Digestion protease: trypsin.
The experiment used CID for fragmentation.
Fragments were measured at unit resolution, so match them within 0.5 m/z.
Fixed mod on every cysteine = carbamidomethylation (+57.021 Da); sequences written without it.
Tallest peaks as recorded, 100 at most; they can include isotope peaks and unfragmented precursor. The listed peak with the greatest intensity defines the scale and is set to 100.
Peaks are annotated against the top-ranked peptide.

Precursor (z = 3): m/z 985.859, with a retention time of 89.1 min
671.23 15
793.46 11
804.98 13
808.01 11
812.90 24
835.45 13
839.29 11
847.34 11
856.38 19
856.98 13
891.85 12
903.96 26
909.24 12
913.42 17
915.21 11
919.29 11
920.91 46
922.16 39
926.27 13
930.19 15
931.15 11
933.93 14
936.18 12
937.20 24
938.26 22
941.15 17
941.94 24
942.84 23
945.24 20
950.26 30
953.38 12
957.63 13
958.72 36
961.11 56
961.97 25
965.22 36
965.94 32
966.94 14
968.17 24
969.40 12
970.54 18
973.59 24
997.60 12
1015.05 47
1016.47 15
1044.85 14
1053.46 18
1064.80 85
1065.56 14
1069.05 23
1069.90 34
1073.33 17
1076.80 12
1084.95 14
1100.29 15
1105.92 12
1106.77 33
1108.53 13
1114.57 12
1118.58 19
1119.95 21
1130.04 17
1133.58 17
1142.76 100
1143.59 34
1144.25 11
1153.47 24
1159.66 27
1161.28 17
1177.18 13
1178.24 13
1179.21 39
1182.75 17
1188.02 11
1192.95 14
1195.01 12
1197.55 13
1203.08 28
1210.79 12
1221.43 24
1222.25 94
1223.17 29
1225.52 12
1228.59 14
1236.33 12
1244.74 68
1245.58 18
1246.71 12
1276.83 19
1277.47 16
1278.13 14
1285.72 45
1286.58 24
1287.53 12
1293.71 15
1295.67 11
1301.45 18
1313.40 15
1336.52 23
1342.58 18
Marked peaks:
* 812.90 = y14²⁺
* 965.94 = y17²⁺
* 1015.05 = y18²⁺
* 1064.80 = y19²⁺
* 1142.76 = y21²⁺
* 1285.72 = y24²⁺
Putative peptide: ISALQSAGVVVSMSPAQLGTTIYKEFEK picked at isotope +1 (likely, 75%)
Neutral mass: 2954.555 Da (M+1 peak)